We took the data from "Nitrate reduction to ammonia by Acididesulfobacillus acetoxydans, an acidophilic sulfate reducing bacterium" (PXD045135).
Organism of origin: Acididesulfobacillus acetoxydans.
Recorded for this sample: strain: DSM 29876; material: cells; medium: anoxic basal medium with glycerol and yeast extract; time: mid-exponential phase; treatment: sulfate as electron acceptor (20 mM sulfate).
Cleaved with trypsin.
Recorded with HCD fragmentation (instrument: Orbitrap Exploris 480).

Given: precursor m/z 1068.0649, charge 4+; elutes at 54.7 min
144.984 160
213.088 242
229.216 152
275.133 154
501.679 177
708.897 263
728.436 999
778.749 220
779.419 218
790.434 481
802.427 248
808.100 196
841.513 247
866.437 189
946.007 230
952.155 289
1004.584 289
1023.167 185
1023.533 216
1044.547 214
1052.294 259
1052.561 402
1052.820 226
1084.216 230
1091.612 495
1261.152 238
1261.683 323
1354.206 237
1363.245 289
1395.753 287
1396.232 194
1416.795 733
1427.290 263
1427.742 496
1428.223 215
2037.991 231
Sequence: RRPEPKPNSEQFIPVDM(+15.99)VITAVGQM(+15.99)PDLSYLPLTLER
Conf.: 0.90
Calculated monoisotopic mass: 4268.1974 Da
Mass error: +7.8 ppm
Bond coverage: 10 of 36
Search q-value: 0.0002
Species: Acididesulfobacillus acetoxydans
Measured neutral mass: 4268.230 Da
Fragment annotation: {"PD internal": 213.088, "y12++": 708.897, "y6": 728.436, "b13++": 790.434, "b21+++": 808.100, "y7": 841.513, "y15-NH3++": 866.437, "b16++": 946.007, "y8": 1004.584, "y9": 1091.612, "b22++": 1261.152, "y12": 1416.795, "b17": 2037.991}